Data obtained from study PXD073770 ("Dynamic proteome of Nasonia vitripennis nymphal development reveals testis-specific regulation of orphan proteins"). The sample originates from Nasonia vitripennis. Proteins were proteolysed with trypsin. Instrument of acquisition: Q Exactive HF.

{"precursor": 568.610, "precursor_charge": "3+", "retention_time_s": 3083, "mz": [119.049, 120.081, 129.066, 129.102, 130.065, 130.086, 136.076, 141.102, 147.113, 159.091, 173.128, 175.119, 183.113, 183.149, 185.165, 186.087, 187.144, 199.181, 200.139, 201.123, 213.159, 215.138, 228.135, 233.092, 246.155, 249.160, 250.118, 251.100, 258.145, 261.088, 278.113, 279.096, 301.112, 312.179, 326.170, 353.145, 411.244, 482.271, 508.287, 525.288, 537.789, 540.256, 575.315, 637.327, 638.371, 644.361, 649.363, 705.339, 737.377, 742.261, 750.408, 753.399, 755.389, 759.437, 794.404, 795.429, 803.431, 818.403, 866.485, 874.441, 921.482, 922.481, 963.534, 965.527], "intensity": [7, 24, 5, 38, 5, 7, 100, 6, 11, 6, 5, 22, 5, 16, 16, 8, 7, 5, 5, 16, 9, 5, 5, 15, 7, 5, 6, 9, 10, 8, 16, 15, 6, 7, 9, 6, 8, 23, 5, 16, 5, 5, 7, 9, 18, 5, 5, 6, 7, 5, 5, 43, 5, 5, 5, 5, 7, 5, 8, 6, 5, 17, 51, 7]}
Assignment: YNYDGQPIDINVHR
Certainty: 0.99
Elemental formula: C75H110N22O24
Order not shown by the fragments: Y1-N2, Y3-Q6
Peak labels: 136.076 -> imm(Y) | 175.119 -> y1 | 186.087 -> int GQ | 200.139 -> int IN-CO | 228.135 -> int IN | 250.118 -> a2 | 251.100 -> int YD-CO | 261.088 -> b2-NH3 | 278.113 -> b2 | 279.096 -> int YD | 301.112 -> int DGQ | 312.179 -> y2 | 326.170 -> int PID | 411.244 -> y3 | 482.271 -> y8^2 | 525.288 -> y4 | 537.789 -> y9-NH3^2 | 638.371 -> y5 | 705.339 -> y12-NH3^2 | 753.399 -> y6 | 866.485 -> y7 | 963.534 -> y8